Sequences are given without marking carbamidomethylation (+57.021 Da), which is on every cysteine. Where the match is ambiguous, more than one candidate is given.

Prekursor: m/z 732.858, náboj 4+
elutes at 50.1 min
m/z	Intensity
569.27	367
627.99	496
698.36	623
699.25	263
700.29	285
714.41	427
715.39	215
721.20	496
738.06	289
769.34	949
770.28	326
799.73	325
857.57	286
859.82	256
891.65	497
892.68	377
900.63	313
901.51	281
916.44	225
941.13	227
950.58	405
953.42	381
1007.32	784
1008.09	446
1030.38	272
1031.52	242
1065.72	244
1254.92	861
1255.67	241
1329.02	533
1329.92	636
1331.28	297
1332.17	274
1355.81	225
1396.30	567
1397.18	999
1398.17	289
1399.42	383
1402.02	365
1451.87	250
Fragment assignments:
569.27	y5
698.36	y6
769.34	y7
916.44	y8
1030.38	y9
900.63	b15^2+
1007.32	b17^2+
859.82	b22^3+
941.13	b16-H2O^2+
699.25	y6 isotope
770.28	y7 isotope
Putative peptide: FLEEAK[Label:13C(6)]NHYQAEVFSVNFAESEEAK[Label:13C(6)]
Estimated probability: 90%
Formula: C119[13C]12H190N32O44
Calculated monoisotopic mass: 2927.4016 Da
Matched intensity: 28%
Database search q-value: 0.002
Order taken from the database: F1-S15, S21-E22, E23-K25

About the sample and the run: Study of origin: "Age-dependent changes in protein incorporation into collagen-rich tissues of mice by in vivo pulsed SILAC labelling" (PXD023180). Source species: Mus musculus. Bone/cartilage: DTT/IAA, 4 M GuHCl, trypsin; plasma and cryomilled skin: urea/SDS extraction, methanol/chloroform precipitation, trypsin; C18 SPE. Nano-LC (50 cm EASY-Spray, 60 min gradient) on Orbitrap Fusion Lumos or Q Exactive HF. Experimental condition: treatment: pulsed SILAC heavy lysine diet. The protease here was trypsin. These are CID spectra. Fragment m/z values are accurate only to about 0.5.